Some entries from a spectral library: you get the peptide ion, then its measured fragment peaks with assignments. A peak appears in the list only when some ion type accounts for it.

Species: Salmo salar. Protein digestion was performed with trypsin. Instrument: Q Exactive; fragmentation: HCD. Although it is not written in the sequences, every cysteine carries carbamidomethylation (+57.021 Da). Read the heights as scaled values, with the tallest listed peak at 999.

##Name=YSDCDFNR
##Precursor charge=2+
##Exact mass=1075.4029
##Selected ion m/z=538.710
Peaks
120.081;47 = imm. F,
133.043;33 = imm. C(cam),
136.076;999 = imm. Y,
158.093;17 = y1-NH3,
175.119;104 = y1,
223.108;174 = a2,
233.091;19 = b2-H2O,
251.103;67 = b2,
272.135;31 = y2-NH3,
276.065;33 = internal-DC,
289.163;33 = y2,
391.093;18 = internal-DCD,
419.201;21 = y3-NH3,
436.231;140 = y3,
551.258;79 = y4,
711.285;156 = y5,
826.315;158 = y6,
895.331;24 = y7-H2O,
913.348;184 = y7
Reliability: confident, 99%

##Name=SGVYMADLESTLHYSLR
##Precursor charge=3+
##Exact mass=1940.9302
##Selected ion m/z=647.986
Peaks
102.056;61 = imm. E,
104.054;321 = imm. M,
110.072;175 = imm. H,
136.076;999 = imm. Y,
145.061;148 = b2,
173.129;121 = internal-SL-CO,
175.120;170 = y1,
197.130;73 = internal-TL-H2O,
201.124;210 = internal-SL,
215.140;248 = internal-TL,
216.135;64 = a3,
229.120;110 = internal-DL,
235.145;122 = internal-VY-CO,
243.135;279 = internal-LE,
244.130;502 = b3,
263.141;151 = internal-VY,
267.117;451 = internal-YM-CO,
295.113;172 = internal-YM,
300.157;62 = internal-ADL,
318.113;293 = internal-MAD,
338.182;102 = y5²⁺,
375.237;199 = y3,
488.765;118 = y8²⁺,
538.302;297 = y4,
544.279;63 = y9-H2O²⁺,
609.829;156 = y10²⁺,
667.346;85 = y11²⁺,
675.362;408 = y5,
702.858;137 = y12²⁺,
703.360;139 = y12²⁺ 13C,
768.378;117 = y13²⁺,
788.438;172 = y6,
849.907;75 = y14²⁺,
889.493;194 = y7,
976.527;404 = y8,
1105.565;191 = y9,
1333.654;69 = y11
Reliability: confident, 99%

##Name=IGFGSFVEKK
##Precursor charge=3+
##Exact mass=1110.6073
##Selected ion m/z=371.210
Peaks
101.107;24 = imm. K,
120.081;999 = imm. F,
129.102;326 = y1-H2O,
130.086;78 = y1-NH3,
143.118;36 = a2,
147.113;171 = y1,
171.113;49 = b2,
257.198;26 = y2-H2O,
262.119;34 = internal-GFG,
274.118;75 = internal-FGS-H2O,
275.208;174 = y2,
292.129;53 = internal-FGS,
325.700;18 = y5²⁺,
369.213;34 = y6²⁺,
376.189;16 = internal-FVE,
386.241;91 = y3-H2O,
391.198;30 = internal-GSFV,
397.726;49 = y7²⁺,
404.253;58 = y3,
471.259;53 = y8²⁺,
499.766;38 = y9²⁺,
503.316;80 = y4,
650.386;77 = y5,
737.423;59 = y6,
776.432;18 = y7-H2O,
794.440;238 = y7
Reliability: confident, 99%

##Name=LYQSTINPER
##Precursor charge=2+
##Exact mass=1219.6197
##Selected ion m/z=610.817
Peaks
101.071;261 = imm. Q,
102.055;100 = imm. E,
136.076;999 = imm. Y,
175.119;314 = y1,
198.088;79 = internal-QS-H2O,
215.139;55 = internal-TI,
216.097;58 = internal-QS,
249.160;736 = a2,
277.155;107 = b2,
292.130;129 = internal-YQ,
384.187;91 = y3-NH3,
401.213;235 = y3,
463.737;299 = y8-H2O²⁺,
498.230;80 = y4-NH3,
515.258;233 = y4,
628.344;195 = y5,
729.391;195 = y6,
816.421;600 = y7,
927.452;156 = y8-NH3,
944.479;277 = y8
Reliability: confident, 99%